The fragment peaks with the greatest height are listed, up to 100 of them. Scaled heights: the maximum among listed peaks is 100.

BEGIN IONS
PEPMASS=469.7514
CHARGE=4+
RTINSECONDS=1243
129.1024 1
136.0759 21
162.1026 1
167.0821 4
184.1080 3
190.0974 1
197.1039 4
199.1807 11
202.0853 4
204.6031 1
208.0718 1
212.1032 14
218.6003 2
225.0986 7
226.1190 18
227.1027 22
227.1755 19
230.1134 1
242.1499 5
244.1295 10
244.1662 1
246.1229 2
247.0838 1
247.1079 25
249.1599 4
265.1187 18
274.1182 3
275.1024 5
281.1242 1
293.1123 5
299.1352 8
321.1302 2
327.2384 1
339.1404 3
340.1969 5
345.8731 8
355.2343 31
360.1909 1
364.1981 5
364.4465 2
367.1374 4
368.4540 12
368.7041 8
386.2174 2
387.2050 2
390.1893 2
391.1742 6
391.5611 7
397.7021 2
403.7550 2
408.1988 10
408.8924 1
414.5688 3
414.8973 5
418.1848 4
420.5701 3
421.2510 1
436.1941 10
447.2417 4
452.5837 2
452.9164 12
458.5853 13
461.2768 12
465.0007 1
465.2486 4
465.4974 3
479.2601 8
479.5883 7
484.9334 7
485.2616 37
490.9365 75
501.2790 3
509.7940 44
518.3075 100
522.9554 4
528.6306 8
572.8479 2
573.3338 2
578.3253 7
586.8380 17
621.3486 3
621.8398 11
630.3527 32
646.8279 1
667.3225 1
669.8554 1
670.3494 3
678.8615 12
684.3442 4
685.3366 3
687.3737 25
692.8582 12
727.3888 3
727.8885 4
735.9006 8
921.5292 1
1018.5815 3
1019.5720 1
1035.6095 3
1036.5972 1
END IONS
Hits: {"Q[+0.9840]YLPNSHPPTVVRRPN": 0.98}
Formula: C83H130N26O24
Monoisotopic mass: 1874.9751 Da
Share of listed intensity explained: 59%
Backbone bonds with an ion: 9 of 15
Species: Homo sapiens
Measured neutral mass: 1874.976 Da
Peaks accounted for: 230.1134 (y2); 386.2174 (y3); 421.2510 (y7^2); 1035.6095 (y9); 518.3075 (y9^2); 345.8731 (y9^3); 586.8380 (y10^2); 391.5611 (y10^3); 630.3527 (y11^2); 420.5701 (y11^3); 687.3737 (y12^2); 458.5853 (y12^3); 735.9006 (y13^2); 490.9365 (y13^3); 368.4540 (y13^4); 528.6306 (y14^3); 293.1123 (b2); 212.1032 (y2-18); 921.5292 (y8-17); 1018.5815 (y9-17); 509.7940 (y9-17^2); 578.3253 (y10-17^2); 621.3486 (y11-18^2); 621.8398 (y11-17^2); 678.8615 (y12-17^2); 727.3888 (y13-17^2); 275.1024 (b2-18); 265.1187 (a2); 465.2486 (precursor-18^4); 465.4974 (precursor-17^4); 197.1039 (int. SH-28); 225.0986 (int. SH); 281.1242 (int. PNS-18); 299.1352 (int. PNS); 321.1302 (int. NSH-18); 339.1404 (int. NSH); 436.1941 (int. PNSH); 136.0759 (imm(Y)); 368.7041 (y13^4 13C); 727.8885 (y13-17^2 13C)

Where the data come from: In terms of species, the sample is from Homo sapiens. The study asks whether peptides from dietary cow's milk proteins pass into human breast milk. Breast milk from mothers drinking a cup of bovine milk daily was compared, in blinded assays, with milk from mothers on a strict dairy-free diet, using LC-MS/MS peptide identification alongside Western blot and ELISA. Experimental condition: material: breast milk. Fragmentation: HCD.